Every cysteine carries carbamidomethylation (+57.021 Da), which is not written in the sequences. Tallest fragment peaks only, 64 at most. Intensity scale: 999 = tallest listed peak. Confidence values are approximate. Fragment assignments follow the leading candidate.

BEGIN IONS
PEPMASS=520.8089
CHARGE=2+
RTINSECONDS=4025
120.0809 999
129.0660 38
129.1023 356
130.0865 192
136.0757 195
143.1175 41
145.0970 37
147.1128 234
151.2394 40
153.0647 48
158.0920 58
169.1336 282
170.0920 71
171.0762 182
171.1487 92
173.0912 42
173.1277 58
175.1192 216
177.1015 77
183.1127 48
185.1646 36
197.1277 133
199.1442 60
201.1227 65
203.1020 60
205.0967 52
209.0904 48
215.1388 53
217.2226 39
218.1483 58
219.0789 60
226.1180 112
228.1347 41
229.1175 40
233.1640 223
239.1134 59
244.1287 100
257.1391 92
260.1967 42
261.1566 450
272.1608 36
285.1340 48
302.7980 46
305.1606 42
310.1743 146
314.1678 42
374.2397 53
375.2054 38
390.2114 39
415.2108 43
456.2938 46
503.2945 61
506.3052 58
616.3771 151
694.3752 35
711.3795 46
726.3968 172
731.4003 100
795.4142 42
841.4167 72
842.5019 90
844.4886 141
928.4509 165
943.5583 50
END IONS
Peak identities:
y1	175.1192
y3	390.2114
y4	503.2945
y5	616.3771
y6	731.4003
y7	844.4886
y8	943.5583
b2	197.1277
y1-NH3	158.0920
a2	169.1336
Putative peptide: PVIDIISQR, probability 99%
Modified residues: none; Elemental formula: C46H81N13O14; Monoisotopic mass: 1039.6026 Da; Error: +0.6 ppm; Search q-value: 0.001; Source protein: Hydroxyacylglutathione hydrolase (gloB, B4EUG1); Residues: 34-42; Species: Proteus mirabilis; Neutral mass: 1039.603 Da

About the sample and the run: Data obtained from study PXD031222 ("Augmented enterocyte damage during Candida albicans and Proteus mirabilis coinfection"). The study's record names Candida albicans and Proteus mirabilis HI4320. Recorded for this sample: strain: HI4320; medium: KBM cell culture medium; treatment: none (unconditioned medium); time: 5 h. Cleavage enzyme: trypsin. What were the spectra measured on? Q Exactive HF.